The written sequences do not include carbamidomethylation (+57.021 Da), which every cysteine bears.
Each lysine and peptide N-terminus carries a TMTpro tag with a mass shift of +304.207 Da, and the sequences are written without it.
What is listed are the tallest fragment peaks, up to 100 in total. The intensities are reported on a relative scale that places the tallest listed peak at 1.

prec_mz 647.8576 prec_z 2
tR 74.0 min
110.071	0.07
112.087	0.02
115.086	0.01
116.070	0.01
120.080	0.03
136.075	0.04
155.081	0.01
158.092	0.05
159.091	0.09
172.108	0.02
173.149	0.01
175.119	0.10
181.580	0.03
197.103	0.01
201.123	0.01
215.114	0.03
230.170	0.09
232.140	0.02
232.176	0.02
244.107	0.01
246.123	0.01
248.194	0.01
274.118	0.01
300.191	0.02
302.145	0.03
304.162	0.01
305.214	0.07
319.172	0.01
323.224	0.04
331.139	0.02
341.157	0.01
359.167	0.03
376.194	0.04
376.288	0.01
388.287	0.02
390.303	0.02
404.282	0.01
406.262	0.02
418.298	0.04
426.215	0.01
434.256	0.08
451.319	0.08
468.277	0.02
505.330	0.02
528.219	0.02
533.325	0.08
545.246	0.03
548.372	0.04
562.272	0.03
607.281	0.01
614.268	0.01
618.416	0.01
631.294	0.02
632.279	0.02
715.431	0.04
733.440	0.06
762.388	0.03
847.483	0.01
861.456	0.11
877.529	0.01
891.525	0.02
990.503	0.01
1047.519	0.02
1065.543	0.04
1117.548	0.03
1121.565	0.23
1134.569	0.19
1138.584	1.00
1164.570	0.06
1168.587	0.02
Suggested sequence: EVLSWGSGR
Certainty: 0.99
Modifications: only the fixed ones
Formula: C51[13C]7H92N14[15N]2O17
Monoisotopic mass: 1293.7002 Da
Error: +0.4 ppm
Bonds covered: 7 of 8
Protein's organism: Mus musculus
Order taken from the database: L3-S4
Peaks accounted for:
- 112.09: immonium R-NH3
- 158.09: y1-NH3
- 159.09: immonium W
- 175.12: y1
- 215.11: y2-NH3
- 232.14: y2
- 300.19: int(VLS)
- 302.15: y3-NH3
- 305.21: cleaved tag
- 319.17: y3
- 331.14: int(SWG)
- 359.17: y4-NH3
- 376.19: y4
- 406.26: a1
- 434.26: b1
- 505.33: a2
- 533.33: b2
- 545.25: y5-NH3
- 562.27: y5
- 618.42: a3
- 631.29: y6-H2O
- 632.28: y6-NH3
- 715.43: b4-H2O
- 733.44: b4
- 762.39: y7
- 861.46: y8

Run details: The sample originates from Mus musculus. Proteins were cut into peptides with trypsin. Spectra were acquired on Orbitrap Fusion Lumos.